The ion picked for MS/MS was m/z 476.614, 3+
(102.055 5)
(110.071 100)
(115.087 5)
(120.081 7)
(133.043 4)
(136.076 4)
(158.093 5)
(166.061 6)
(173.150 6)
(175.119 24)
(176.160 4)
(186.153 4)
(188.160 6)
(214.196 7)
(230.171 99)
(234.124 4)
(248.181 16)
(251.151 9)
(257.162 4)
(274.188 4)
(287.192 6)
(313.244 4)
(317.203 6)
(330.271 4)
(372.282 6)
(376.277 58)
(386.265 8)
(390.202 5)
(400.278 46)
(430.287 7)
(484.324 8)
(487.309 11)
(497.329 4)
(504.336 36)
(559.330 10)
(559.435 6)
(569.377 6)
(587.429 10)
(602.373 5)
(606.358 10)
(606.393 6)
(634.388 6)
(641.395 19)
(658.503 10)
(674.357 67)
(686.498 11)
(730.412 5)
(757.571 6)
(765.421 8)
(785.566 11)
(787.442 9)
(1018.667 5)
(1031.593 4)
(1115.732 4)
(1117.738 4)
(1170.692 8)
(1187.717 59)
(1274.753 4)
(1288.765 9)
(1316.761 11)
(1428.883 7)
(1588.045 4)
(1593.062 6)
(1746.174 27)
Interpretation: (+229.16)-SLEDLHQK(+229.16) (prob. 99%)
Mods: a TMT 6/10/11-plex tag on the N-terminus and a TMT 6/10/11-plex tag on K8
Formula: C57[13C]8H108N14[15N]2O19
Theoretical neutral mass: 1426.8186 Da
Intensity explained: 48%
Backbone bonds with an ion: 7 of 7
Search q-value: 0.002
Measured neutral mass: 1426.820 Da
Peak assignments: 102.055: imm(E) | 110.071: imm(H) | 230.171: whole tag | 317.203: b1 | 376.277: y1 | 430.287: b2 | 487.309: y2-NH3 | 504.336: y2 | 559.330: b3 | 641.395: y3 | 674.357: b4 | 787.442: b5

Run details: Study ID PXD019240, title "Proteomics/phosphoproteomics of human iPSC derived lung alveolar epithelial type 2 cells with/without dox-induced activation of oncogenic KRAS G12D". Sample source (organism): Homo sapiens. The proteins were cleaved with trypsin. The instrument used was Q Exactive HF-X. Peaks come from MaxQuant's processed lists, in which most multiply charged fragments are given as 1+.